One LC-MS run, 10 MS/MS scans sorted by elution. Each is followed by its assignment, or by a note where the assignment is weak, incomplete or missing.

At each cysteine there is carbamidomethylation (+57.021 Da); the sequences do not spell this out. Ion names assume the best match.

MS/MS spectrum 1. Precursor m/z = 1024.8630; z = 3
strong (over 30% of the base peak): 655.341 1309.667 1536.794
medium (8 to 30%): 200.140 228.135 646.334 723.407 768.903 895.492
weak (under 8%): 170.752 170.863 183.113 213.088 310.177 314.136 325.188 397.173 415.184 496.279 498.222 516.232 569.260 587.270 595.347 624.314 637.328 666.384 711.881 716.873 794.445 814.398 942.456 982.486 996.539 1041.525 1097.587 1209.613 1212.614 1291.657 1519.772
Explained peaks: nothing assigned
What it could be: not identified

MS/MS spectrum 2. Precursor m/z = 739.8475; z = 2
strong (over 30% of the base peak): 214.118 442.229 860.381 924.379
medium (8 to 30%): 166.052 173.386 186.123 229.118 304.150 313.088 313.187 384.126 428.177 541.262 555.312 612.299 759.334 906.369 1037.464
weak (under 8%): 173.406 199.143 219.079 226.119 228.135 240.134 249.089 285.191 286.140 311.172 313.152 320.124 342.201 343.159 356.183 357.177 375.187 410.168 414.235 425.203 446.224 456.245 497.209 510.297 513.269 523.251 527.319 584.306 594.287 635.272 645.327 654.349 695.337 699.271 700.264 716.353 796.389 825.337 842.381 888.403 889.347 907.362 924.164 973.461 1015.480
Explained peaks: nothing assigned
What it could be: no confident match

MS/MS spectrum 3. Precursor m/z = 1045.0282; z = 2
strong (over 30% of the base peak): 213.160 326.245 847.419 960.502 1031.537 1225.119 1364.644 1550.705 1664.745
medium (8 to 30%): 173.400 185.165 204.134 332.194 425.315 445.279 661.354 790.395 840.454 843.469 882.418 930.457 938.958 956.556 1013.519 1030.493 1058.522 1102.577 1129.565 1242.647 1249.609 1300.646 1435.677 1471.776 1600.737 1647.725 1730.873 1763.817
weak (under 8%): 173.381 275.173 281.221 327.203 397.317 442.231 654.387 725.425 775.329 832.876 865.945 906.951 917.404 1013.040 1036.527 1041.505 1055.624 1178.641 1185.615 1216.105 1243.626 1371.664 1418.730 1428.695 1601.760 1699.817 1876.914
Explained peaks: [(204.134, "y(2)"), (275.173, "y(3)"), (332.194, "y(4)"), (445.279, "y(5)"), (661.354, "y(7)"), (790.395, "y(8)"), (847.419, "y(9)"), (960.502, "y(10)"), (1031.537, "y(11)"), (1102.577, "y(12)"), (1249.609, "y(13)"), (1364.644, "y(14)"), (1435.677, "y(15)"), (1550.705, "y(16)"), (1664.745, "y(17)"), (832.876, "y(17)^2"), (1763.817, "y(18)"), (882.418, "y(18)^2"), (1876.914, "y(19)"), (938.958, "y(19)^2"), (213.160, "b(2)"), (326.245, "b(3)"), (425.315, "b(4)"), (654.387, "b(6)"), (725.425, "b(7)"), (840.454, "b(8)"), (1058.522, "b(10)"), (1129.565, "b(11)"), (1242.647, "b(12)"), (1428.695, "b(14)"), (1013.519, "y(11)-18"), (1185.615, "y(13)-64"), (1300.646, "y(14)-64"), (1647.725, "y(17)-17"), (1699.817, "y(18)-64"), (906.951, "y(19)-64^2"), (1041.505, "b(10)-17"), (1178.641, "b(12)-64"), (185.165, "a(2)"), (397.317, "a(4)"), (1036.527, "precursor-17^2"), (327.203, "internal LVN"), (442.231, "internal LVND")]
What it could be:
#1 VILVNDADM[+15.9949]AALGESELGAGK (confidence 0.99)

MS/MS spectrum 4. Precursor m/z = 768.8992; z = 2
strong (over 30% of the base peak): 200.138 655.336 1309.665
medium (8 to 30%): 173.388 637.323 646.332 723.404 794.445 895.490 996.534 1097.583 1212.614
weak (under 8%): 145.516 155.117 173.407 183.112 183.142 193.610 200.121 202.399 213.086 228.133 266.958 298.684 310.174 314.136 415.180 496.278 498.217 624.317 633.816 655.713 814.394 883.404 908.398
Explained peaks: nothing assigned
What it could be: unassigned

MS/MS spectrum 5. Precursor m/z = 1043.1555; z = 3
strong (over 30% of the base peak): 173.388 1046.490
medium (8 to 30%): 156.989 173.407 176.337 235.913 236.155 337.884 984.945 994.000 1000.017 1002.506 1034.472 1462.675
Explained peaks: [(1046.490, "y(9)"), (1462.675, "y(13)"), (984.945, "b(18)^2")]
What it could be:
#1 LTM[+15.9949]DVSDSHQPPLDITSDIGGDDEVWLR (confidence 0.60)
#2 other (confidence 0.40)

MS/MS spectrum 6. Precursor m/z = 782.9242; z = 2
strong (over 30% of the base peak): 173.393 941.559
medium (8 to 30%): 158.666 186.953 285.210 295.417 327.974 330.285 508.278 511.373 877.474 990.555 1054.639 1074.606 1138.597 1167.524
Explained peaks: [(877.474, "y(8)"), (990.555, "y(9)")]
What it could be:
#1 GLGSIM[+15.9949]LEQLAAFAK (confidence 0.60)
#2 other (confidence 0.40)

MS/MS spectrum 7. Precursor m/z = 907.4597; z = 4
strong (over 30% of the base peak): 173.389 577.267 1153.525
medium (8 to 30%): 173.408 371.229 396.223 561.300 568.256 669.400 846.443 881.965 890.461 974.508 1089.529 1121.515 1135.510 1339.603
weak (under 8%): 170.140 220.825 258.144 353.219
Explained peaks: nothing assigned
What it could be: none found

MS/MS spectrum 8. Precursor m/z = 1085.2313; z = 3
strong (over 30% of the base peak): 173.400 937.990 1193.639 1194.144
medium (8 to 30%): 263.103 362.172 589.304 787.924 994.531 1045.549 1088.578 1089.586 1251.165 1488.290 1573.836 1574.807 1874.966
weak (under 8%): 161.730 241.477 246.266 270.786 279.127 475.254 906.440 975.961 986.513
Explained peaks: nothing assigned
What it could be: none found

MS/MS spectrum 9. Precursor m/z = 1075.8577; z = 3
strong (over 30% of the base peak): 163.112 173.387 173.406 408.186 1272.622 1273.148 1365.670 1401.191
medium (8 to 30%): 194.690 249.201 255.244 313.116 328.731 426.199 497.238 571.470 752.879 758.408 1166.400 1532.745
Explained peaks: nothing assigned
What it could be: unassigned

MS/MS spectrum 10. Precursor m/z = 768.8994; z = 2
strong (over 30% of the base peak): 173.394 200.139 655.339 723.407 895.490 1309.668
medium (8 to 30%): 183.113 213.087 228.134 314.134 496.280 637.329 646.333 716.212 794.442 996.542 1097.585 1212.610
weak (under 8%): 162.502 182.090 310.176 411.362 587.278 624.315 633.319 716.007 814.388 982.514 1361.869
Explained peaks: nothing assigned
What it could be: none found

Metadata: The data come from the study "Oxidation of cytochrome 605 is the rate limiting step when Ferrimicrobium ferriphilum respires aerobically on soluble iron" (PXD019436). The sample is from Ferrimicrobium acidiphilum DSM 19497. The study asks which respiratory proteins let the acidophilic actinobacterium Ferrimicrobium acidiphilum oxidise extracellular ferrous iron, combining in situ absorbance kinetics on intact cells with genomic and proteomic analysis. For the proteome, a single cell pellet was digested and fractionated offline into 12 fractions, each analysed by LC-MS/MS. Recorded for this sample: run type: fraction series; strain: DSM 19497; material: cells; fraction: basic reverse phase fraction 07. Proteolysis: trypsin. Fragmentation: HCD; instrument: Orbitrap Fusion.